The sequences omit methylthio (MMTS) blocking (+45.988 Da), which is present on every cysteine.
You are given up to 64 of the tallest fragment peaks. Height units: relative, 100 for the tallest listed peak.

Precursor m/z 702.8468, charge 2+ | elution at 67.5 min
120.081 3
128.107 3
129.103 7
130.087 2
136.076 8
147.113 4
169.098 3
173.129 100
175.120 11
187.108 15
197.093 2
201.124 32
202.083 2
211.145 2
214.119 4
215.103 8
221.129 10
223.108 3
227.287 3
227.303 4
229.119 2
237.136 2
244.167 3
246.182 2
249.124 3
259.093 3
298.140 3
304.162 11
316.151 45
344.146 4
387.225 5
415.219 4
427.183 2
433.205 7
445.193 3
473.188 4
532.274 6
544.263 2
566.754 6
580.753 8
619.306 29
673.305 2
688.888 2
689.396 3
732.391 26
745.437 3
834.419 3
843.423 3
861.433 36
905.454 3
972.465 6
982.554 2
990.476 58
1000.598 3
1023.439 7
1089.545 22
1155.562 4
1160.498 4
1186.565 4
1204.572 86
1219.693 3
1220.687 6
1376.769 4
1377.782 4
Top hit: TVDVEELSVEER
Reliability: near certain
Next best: none in contention
Chemical formula: C58H97N15O25 | Calculated mass: 1403.6780 Da | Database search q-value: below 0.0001 | From protein: 14-3-3-like protein GF14 psi (GRF3, P42644) | Location: 33-44 | Species: Arabidopsis thaliana
Fragment annotation: 169.098: internal SV-H2O | 173.129: a2+ | 175.120: y1+ | 187.108: internal SV | 201.124: b2+ | 215.103: internal VD | 229.119: internal VE | 259.093: internal EE | 298.140: b3-H2O+ | 304.162: y2+ | 316.151: b3+ | 344.146: internal DVE | 387.225: a4+ | 415.219: b4+ | 433.205: y3+ | 445.193: internal SVEE | 473.188: internal DVEE | 532.274: y4+ | 544.263: b5+ | 619.306: y5+ | 673.305: b6+ | 732.391: y6+ | 843.423: y7-H2O+ | 861.433: y7+ | 972.465: y8-H2O+ | 990.476: y8+ | 1089.545: y9+ | 1186.565: y10-H2O+ | 1204.572: y10+

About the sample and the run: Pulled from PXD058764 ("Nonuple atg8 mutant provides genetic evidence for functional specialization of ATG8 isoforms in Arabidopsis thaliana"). Sample origin: Arabidopsis thaliana. Sample details: strain: Col-0; material: seedlings, 7-day-old; extract: streptavidin pull-down of biotinylated proteins, on-bead trypsin digest. Digested with trypsin. Spectra were acquired by HCD fragmentation; the instrument was Orbitrap Exploris 480.